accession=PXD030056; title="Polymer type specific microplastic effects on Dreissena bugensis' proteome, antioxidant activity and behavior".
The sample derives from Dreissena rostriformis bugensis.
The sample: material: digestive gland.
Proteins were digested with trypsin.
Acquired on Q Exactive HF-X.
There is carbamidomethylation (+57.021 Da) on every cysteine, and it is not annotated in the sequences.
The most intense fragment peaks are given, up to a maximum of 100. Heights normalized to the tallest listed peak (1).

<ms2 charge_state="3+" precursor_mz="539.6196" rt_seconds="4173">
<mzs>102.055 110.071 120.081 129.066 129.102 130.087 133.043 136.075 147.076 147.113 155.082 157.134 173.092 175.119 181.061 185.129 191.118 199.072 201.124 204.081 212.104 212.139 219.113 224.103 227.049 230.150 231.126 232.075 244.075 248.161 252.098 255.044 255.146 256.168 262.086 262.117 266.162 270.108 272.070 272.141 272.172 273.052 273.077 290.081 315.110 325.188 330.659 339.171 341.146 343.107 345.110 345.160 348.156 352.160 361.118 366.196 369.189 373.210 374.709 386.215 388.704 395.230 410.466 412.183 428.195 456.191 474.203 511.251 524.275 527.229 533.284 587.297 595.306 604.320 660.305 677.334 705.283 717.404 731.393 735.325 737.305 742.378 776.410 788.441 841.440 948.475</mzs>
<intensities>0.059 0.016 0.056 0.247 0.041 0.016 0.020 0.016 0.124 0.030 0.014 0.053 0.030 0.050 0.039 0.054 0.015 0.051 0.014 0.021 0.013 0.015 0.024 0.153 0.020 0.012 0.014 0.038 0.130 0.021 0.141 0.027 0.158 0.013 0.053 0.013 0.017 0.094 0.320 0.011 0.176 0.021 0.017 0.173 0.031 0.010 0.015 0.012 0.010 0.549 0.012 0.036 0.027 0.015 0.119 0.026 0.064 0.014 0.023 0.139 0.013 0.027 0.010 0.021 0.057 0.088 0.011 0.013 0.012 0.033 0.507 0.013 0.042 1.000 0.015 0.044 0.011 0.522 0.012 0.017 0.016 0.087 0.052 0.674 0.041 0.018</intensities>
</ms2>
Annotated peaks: 147.11 (y1 +K), 248.16 (y2 +T), 395.23 (y3 +F), 524.28 (y4 +E), 595.31 (y5 +A), 742.38 (y6 +F), 841.44 (y7 +V), 266.16 (b2 +KH), 677.33 (b6), 339.17 (b6^2+), 776.41 (b7 +V), 388.70 (b7^2+), 129.10 (y1-H2O), 130.09 (y1-NH3), 230.15 (y2-H2O), 660.31 (b6-NH3), 330.66 (b6-NH3^2+), 102.06 (imm(E)), 110.07 (imm(H)), 120.08 (imm(F))
Proposed peptide: KHPAENVVFAEFTK (90%)
Precursor mass error: +0.7 ppm
Bonds covered: 9 of 13
Source protein: HMG box domain-containing protein (DPMN_112028, A0A9D4QPJ6)
Residues: 29-42
Order taken from the database: K1-H2, P3-N6